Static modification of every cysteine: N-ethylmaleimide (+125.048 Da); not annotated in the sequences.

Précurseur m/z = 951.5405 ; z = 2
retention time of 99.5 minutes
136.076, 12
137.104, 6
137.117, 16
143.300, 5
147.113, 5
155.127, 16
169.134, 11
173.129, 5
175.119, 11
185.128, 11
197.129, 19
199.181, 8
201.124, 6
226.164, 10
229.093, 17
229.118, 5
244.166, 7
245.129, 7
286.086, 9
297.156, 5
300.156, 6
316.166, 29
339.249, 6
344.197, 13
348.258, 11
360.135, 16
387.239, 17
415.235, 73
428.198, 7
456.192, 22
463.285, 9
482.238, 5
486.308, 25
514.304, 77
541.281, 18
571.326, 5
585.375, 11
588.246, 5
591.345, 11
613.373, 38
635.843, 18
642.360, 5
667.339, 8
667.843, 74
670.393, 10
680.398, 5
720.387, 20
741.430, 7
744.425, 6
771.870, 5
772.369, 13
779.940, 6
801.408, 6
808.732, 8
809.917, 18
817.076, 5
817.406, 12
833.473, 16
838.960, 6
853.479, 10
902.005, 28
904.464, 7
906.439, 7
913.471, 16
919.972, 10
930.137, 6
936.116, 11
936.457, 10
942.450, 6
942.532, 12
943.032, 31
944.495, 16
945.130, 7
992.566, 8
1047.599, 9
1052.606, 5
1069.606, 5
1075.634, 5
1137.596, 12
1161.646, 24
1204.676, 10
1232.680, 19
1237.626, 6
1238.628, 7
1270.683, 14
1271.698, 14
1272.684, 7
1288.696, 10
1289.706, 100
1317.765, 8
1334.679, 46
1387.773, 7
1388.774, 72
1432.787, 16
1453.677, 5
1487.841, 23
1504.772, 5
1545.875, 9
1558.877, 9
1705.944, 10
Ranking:
1. VPFAVVGANTIIEQDGK(+8)K(+8) (0.99)
Modifications: a heavy SILAC label on K17 and a heavy SILAC label on K18
Bond coverage: 15 of 17
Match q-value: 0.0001
Protein match: Protein peanut (pnut, P40797)
Protein positions: 339-356
Taxon: Drosophila melanogaster
Order not fixed by the main ion series: T10-I11, G16-K17
What each peak is: y1-H2O = 137.117 | y1 = 155.127 | a2 = 169.134 | b2 = 197.129 | internal PF = 245.129 | internal PFA = 316.166 | b3 = 344.197 | y3 = 348.258 | a4 = 387.239 | b4 = 415.235 | y4 = 463.285 | a5 = 486.308 | b5 = 514.304 | internal PFAVVG = 571.326 | a6 = 585.375 | y5 = 591.345 | b6 = 613.373 | b7 = 670.393 | y6 = 720.387 | b8 = 741.430 | y14^2+ = 744.425 | y15^2+ = 779.940 | y7 = 833.473 | y16^2+ = 853.479 | y17^2+ = 902.005 | precursor-H2O^2+ = 942.532 | precursor-NH3^2+ = 943.032 | y9 = 1047.599 | b11 = 1069.606 | y10 = 1161.646 | y11 = 1232.680 | y12-H2O = 1271.698 | y12-NH3 = 1272.684 | y12 = 1289.706 | y13 = 1388.774 | y14 = 1487.841 | y15 = 1558.877 | y16 = 1705.944

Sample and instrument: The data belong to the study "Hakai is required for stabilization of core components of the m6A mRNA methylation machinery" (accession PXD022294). The specimen is from Drosophila melanogaster. Sample conditions: strain: S2R+; material: cells; silac mix: Hakai knockdown (heavy) vs lacZ control knockdown (light), forward. The digestion used trypsin. Instrument = Q Exactive Plus; fragmentation = HCD.